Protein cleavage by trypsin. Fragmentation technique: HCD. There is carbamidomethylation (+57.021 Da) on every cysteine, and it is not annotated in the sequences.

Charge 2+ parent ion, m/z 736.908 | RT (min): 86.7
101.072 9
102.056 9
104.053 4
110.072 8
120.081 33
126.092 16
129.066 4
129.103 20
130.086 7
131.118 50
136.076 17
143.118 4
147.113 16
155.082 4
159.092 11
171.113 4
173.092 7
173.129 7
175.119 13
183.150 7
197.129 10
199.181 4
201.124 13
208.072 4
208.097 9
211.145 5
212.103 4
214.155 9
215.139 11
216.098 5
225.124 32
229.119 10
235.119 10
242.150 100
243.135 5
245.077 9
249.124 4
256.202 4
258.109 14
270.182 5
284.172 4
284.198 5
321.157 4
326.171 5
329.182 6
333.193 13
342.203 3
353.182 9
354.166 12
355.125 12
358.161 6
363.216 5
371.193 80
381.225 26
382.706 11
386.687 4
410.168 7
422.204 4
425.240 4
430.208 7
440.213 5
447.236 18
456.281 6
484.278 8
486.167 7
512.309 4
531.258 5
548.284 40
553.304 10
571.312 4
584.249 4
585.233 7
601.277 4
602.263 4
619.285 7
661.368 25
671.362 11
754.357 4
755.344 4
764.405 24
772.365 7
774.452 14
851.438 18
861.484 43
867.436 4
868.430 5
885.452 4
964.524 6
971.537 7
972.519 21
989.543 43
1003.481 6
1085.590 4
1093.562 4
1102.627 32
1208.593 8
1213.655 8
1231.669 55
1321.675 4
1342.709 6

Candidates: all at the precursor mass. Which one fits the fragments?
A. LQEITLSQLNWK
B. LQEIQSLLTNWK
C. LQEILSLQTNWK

Candidate B. Matching b and y ions: 9 for A, 13 for B and 10 for C.

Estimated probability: 0.99
Peaks accounted for:
101.072,immonium Q
102.056,immonium E
129.103,y1-18
130.086,y1-17
147.113,y1
159.092,immonium W
173.129,internal SL-28
197.129,internal LT-18
201.124,internal SL
214.155,a2
215.139,internal LT
216.098,internal QS
225.124,b2-17
242.150,b2
243.135,internal EI
258.109,internal QE
329.182,internal IQS
333.193,y2
353.182,b3-18
354.166,b3-17
371.193,b3
430.208,y3-17
447.236,y3
456.281,a4
484.278,b4
531.258,y4-17
548.284,y4
661.368,y5
671.362,y11-18^2
774.452,y6
861.484,y7
971.537,y8-18
972.519,y8-17
989.543,y8
1085.590,y9-17
1102.627,y9
1213.655,y10-18
1231.669,y10
1342.709,y11-17